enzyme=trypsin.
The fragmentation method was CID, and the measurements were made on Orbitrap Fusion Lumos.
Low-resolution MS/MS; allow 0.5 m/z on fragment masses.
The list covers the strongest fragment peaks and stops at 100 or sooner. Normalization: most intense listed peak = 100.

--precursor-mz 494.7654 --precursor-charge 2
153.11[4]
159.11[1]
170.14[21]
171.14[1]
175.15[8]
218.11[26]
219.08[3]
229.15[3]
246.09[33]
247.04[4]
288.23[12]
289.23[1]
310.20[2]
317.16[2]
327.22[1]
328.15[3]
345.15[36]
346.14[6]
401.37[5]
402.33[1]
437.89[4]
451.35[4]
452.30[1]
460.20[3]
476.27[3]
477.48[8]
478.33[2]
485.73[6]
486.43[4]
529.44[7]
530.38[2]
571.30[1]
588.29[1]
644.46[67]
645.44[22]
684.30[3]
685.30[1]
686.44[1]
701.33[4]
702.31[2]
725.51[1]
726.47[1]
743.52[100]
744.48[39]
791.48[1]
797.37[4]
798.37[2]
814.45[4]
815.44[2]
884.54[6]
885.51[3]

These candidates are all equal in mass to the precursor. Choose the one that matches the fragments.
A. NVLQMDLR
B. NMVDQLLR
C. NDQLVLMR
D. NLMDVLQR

Chosen: B (NMVDQLLR).

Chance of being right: 0.99
Fragment matches: 175.15 y1, 218.11 a2, 229.15 b2-NH3, 246.09 b2, 288.23 y2, 328.15 b3-NH3, 345.15 b3, 401.37 y3, 402.33 y3 M+1, 437.89 y7^2, 460.20 b4, 485.73 precursor-H2O^2, 529.44 y4, 530.38 y4 M+1, 588.29 b5, 644.46 y5, 645.44 y5 M+1, 684.30 b6-NH3, 685.30 b6-NH3 M+1, 701.33 b6, 702.31 b6 M+1, 743.52 y6, 744.48 y6 M+1, 797.37 b7-NH3, 798.37 b7-NH3 M+1, 814.45 b7, 815.44 b7 M+1